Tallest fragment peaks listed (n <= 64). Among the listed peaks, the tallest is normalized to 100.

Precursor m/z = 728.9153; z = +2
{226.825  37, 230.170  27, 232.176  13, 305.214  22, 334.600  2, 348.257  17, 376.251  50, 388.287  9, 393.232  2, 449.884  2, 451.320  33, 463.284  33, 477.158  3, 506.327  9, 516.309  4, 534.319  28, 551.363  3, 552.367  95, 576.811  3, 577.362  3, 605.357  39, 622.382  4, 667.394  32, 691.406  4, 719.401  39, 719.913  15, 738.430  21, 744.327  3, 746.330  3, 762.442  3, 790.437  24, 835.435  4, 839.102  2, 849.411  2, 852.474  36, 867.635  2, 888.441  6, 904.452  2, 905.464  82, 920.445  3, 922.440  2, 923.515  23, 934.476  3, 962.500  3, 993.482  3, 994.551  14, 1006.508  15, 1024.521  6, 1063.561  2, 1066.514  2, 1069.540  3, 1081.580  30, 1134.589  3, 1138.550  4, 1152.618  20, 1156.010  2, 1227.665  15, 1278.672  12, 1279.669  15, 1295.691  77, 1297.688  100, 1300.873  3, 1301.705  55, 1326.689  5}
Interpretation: (tmtpro)-ASAANADTK(tmtpro)
Confidence in the match: 0.99
Mods: a TMTpro tag on the N-terminus and a TMTpro tag on K9
Elemental formula: C49[13C]14H107N13[15N]4O21
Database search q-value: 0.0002
Interpreted peaks: 305.214 [tag ion] | 348.257 [a1] | 376.251 [b1] | 451.320 [y1] | 463.284 [b2] | 506.327 [a3] | 516.309 [b3-H2O] | 534.319 [b3] | 552.367 [y2] | 577.362 [a4] | 605.357 [b4] | 667.394 [y3] | 691.406 [a5] | 719.401 [b5] | 719.913 [prec-H2O++] | 738.430 [y4] | 762.442 [a6] | 790.437 [b6] | 852.474 [y5] | 888.441 [b7-NH3] | 905.464 [b7] | 923.515 [y6] | 994.551 [y7] | 1006.508 [b8] | 1063.561 [y8-H2O] | 1081.580 [y8]

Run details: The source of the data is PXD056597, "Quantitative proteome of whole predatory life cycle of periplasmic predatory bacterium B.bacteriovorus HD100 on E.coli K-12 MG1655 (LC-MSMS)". Material from Bdellovibrio bacteriovorus HD100 was analysed. Conditions of this sample: strain: HD100 and K-12 MG1655; material: cell pellet; genotype: wild type; medium: Ca/HEPES buffer. The protease here was trypsin. Note that the instrument was Orbitrap Fusion Lumos.